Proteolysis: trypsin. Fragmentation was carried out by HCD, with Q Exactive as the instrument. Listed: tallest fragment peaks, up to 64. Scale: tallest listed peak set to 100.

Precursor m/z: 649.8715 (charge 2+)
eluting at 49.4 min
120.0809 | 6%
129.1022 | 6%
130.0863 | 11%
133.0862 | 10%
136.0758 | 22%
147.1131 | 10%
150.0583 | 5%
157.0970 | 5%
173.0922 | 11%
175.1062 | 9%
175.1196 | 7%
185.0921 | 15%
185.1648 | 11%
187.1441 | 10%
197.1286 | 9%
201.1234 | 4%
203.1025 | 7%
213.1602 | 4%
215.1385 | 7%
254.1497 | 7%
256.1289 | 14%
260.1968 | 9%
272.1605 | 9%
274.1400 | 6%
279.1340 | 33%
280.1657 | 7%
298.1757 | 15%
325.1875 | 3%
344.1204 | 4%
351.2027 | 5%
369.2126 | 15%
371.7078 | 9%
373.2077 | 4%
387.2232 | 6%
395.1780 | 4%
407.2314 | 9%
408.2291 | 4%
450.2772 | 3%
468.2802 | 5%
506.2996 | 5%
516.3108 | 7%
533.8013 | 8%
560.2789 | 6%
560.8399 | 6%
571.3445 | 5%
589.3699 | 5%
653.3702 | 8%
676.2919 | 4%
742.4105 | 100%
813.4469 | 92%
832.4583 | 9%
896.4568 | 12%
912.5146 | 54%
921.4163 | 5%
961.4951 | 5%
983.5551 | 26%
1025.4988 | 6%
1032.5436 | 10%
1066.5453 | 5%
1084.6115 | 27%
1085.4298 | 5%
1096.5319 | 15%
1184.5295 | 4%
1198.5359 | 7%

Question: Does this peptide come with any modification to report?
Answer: None to report.

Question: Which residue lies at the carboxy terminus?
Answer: Arginine, i.e. R.

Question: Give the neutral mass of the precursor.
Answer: Multiplying (m/z − 1.00728) by 2 gives a neutral mass of 1297.728 Da.

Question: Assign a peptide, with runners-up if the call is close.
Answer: LTTAVAPEVLER (secure, 99%)

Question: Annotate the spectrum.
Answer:
int TA 173.0922
int TT-CO 175.1062
y(1) 175.1196
int TT-H2O 185.0921
int VL-CO 185.1648
a(2) 187.1441
b(2)-H2O 197.1286
int TT 203.1025
int VL 213.1602
b(2) 215.1385
int TAV-H2O 254.1497
int TTA-H2O 256.1289
int TAV 272.1605
int TTA 274.1400
b(3)-H2O 298.1757
b(4)-H2O 369.2126
y(6)²⁺ 371.7078
int TTAV 373.2077
b(4) 387.2232
y(7)²⁺ 407.2314
b(5)-H2O 468.2802
y(4) 516.3108
y(10)-H2O²⁺ 533.8013
y(6) 742.4105
y(7) 813.4469
y(8) 912.5146
y(9) 983.5551
y(10) 1084.6115

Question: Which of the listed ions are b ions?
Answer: b2 and b4.

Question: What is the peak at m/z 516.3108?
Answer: m/z 516.3108 is assigned as y(4), that is, the last 4 residues (VLER), charge 1+.